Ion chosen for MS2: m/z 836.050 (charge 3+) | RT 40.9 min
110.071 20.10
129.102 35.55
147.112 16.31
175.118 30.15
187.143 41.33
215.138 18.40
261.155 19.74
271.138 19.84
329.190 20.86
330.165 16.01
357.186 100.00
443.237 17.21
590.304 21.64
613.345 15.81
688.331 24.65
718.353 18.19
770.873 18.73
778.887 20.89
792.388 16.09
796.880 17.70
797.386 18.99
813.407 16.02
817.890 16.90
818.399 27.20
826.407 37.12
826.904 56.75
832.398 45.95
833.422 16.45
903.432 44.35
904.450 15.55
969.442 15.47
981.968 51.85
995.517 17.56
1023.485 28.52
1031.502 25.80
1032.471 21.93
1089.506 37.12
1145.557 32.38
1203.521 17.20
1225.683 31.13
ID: NK(+114.04)PSFPNSTESNGEANQFNGPR (firm)
Modified residues: a diglycine remnant of ubiquitin on K2
Formula: C104H156N34O39
Calculated monoisotopic mass: 2505.1269 Da
Share of listed intensity explained: 40%
Residues whose order the peaks leave open: N1-K2, P3-S4, P6-S11, G20-P21
Ions assigned:
175.12  y1 +R
329.19  y3 +GP
443.24  y4 +N
590.30  y5 +F
718.35  y6 +Q
832.40  y7 +N
903.43  y8 +A
1032.47  y9 +E
1089.51  y10 +G
1203.52  y11 +N
357.19  b2 +NK(+114.04)
271.14  b4^2+ +PS
688.33  b5 +F
969.44  b8-17

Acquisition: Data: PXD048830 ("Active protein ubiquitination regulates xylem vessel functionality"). The sample was sourced from Arabidopsis thaliana. Arabidopsis seedlings carrying inducible VND7-VP16-GR, vector control, and seiv6 or seiv9 suppressor mutants were treated with dexamethasone or DMSO for 6 h. Ubiquitinated peptides were enriched and profiled to see how VND7 induction changes ubiquitination and how seiv mutations disturb it. Experimental condition: material: seedling; treatment: dexamethasone (DEX); dose: 10 uM; time: 6 h; medium: Murashige and Skoog medium; extract: ubiquitin remnant (K-ε-GG) peptide immunoprecipitation. enzyme=trypsin. Instrument and fragmentation method: Q Exactive Plus, HCD.